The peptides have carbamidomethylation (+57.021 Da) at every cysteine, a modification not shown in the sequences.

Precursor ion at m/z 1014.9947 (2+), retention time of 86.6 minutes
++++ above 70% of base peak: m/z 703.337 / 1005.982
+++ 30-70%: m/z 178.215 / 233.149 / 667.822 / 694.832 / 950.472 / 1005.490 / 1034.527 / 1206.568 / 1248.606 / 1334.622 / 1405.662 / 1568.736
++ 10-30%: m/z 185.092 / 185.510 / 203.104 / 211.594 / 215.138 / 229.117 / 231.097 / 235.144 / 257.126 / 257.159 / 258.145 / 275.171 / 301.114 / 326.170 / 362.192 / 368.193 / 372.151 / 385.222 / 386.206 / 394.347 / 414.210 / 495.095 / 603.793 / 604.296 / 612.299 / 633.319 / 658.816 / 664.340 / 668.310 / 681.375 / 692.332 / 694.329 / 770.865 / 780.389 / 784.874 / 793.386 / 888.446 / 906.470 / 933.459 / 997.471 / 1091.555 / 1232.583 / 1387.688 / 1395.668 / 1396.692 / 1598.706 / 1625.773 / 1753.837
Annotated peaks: 233.149: y2 +TI, 362.192: y3 +E, 692.332: b6, 793.386: b7 +T, 906.470: b8 +L, 1034.527: b9 +Q, 1091.555: b10 +G, 1206.568: b11 +D, 603.793: b11++, 1334.622: b12 +Q, 667.822: b12++, 1405.662: b13 +A, 703.337: b13++, 1568.736: b14 +Y, 784.874: b14++, 215.138: y2-H2O, 888.446: b8-H2O, 658.816: b12-H2O++, 1387.688: b13-H2O, 694.329: b13-H2O++, 694.832: b13-NH3++, 664.340: a6, 1005.982: p-H2O++, 203.104: int. ET-CO, 229.117: int. LD, 231.097: int. ET, 301.114: int. QGD, 326.170: int. PLD, 372.151: int. GDQA, 604.296: b11++ isotope
Ranking:
#1 TPLDQHTLQGDQAYVETI (confidence 99%)
Modifications: none
Monoisotopic mass: 2027.9800 Da
Mass error: -2.5 ppm
Matched intensity: 56%
Cleavage: one end was not made by the enzyme

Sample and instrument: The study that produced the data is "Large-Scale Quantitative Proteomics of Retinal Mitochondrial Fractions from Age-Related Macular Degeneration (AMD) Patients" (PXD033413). This one is from Homo sapiens. The sample: material: retinal pigment epithelium, organelle-enriched fraction; clinical group: early AMD (Minnesota Grading System stage 2). Cleavage enzyme: trypsin. Run on Orbitrap Fusion Lumos.